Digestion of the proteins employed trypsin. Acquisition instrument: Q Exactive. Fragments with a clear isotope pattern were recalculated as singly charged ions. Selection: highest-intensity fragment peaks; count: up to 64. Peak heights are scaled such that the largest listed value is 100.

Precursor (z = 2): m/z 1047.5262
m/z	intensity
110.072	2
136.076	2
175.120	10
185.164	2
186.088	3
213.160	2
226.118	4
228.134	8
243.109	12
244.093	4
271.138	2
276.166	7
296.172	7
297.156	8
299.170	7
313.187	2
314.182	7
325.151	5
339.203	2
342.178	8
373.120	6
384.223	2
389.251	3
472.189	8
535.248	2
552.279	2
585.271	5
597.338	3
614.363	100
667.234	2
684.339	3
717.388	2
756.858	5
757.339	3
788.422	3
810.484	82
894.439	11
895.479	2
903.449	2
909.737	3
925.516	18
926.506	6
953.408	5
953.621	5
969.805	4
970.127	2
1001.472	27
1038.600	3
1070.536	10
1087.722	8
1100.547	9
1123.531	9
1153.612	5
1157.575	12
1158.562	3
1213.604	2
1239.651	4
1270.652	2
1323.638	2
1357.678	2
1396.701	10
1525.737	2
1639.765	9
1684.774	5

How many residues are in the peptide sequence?
Length: 19 residues.

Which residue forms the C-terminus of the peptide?
Arginine, i.e. R.

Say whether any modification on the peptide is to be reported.
None.

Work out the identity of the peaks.
175.120 y1 +R, 276.166 y2 +T, 389.251 y3 +I, 614.363 y5 +PQ, 810.484 y7 +PV, 925.516 y8 +D, 1038.600 y9 +I, 1153.612 y10 +D, 1396.701 y12 +DQ, 1525.737 y13 +E, 1639.765 y14 +N, 186.088 b2 +AN, 243.109 b3 +G, 342.178 b4 +V, 597.338 y5-NH3, 325.151 b4-NH3, 552.279 b6-NH3, 314.182 a4, 185.164 VL-CO internal, 213.160 VL internal, 226.118 PQ internal, 228.134 LN internal, 244.093 NE internal, 271.138 NGV internal, 339.203 PQI internal, 384.223 NGVL internal

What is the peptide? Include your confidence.
ANGVLNEDQDIDPVPQITR, confident

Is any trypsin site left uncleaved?
Missed cleavages: none.

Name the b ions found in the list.
b2, b3 and b4.